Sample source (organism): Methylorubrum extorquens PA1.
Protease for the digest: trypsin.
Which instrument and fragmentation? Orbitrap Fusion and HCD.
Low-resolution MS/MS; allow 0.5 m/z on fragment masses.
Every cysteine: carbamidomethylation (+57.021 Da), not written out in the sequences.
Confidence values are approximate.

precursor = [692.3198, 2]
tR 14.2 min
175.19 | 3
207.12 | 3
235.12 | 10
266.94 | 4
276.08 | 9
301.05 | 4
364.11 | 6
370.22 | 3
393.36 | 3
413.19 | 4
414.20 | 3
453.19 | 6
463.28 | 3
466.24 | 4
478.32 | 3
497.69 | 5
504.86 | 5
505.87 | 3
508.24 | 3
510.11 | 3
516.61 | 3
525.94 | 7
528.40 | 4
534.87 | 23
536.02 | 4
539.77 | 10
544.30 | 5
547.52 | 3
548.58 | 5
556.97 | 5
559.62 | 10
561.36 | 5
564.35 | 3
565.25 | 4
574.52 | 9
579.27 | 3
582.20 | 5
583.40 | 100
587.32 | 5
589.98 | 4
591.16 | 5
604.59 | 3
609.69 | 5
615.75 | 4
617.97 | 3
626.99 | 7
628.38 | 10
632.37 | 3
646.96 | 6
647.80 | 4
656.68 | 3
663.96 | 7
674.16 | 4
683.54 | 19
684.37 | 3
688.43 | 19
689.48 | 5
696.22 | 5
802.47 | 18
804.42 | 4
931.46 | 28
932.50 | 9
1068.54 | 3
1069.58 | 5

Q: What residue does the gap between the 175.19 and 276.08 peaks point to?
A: Subtraction gives 100.89, which matches the residue mass of threonine (T) (101.05).

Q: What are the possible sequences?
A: MSPHENPSVETR
Confidence: 99%

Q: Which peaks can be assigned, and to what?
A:
175.19 → y1
276.08 → y2
591.16 → y5
688.43 → y6
802.47 → y7
931.46 → y8
1068.54 → y9
534.87 → y9^2
583.40 → y10^2
453.19 → b4
582.20 → b5
696.22 → b6
564.35 → b5-H2O
683.54 → parent-H2O^2
689.48 → y6 isotope
932.50 → y8 isotope

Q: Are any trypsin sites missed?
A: No site was missed.

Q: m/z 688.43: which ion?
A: The peak at m/z 688.43 comes from y6, that is, the last 6 residues (PSVETR), charge 1+.

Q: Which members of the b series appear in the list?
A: b4, b5 and b6.

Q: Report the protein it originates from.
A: Fumarate hydratase class II (fumC, A0AAX3W8Y6), residues 1 to 12.